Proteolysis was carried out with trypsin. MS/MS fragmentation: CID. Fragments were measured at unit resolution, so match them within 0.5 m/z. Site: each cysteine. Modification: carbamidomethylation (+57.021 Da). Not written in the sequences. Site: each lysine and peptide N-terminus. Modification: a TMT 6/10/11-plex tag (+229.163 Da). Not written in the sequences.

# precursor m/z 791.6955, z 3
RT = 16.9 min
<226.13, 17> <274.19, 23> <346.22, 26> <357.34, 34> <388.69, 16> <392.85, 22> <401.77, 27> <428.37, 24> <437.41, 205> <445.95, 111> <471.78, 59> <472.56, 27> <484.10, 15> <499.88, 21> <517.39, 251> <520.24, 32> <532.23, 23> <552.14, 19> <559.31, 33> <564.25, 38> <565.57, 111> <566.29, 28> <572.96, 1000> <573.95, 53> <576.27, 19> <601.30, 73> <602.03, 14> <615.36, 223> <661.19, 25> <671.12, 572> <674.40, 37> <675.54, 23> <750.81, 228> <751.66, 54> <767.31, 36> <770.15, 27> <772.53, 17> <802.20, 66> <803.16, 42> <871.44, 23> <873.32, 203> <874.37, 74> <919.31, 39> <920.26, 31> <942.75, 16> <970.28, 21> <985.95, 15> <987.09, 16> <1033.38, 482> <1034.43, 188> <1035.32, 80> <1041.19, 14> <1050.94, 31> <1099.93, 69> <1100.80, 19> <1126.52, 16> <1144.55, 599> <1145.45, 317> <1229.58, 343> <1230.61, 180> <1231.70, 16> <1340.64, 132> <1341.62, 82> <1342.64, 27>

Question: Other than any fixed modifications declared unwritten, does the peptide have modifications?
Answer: No, there is none to report.

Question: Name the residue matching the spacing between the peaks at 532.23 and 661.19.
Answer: Here the gap is 128.96, a match for glutamate (E) with its residue mass of 129.04.

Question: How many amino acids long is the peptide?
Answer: Its length is 18 residues.

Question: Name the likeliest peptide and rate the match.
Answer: AEEDQACPVPQEEEEEVR, confident

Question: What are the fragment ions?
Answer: {"y2": 274.19, "b6(2+)": 437.41, "b7(2+)": 517.39, "y4": 532.23, "b3": 559.31, "y9(2+)": 572.96, "b9(2+)": 615.36, "y5": 661.19, "y11(2+)": 671.12, "b4": 674.40, "y12(2+)": 750.81, "b6": 873.32, "b6 iso1": 874.37, "y7": 919.31, "b7": 1033.38, "b7 iso1": 1034.43, "b17(2+)": 1099.93, "y9": 1144.55, "y9 iso1": 1145.45, "b9": 1229.58, "b9 iso1": 1230.61, "y11": 1340.64, "y11 iso1": 1341.62}

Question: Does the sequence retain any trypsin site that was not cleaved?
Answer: Missed cleavages: none.

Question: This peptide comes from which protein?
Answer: Adiponectin receptor protein 1 (Adipor1, Q91VH1, Mus musculus), residues 48 to 65.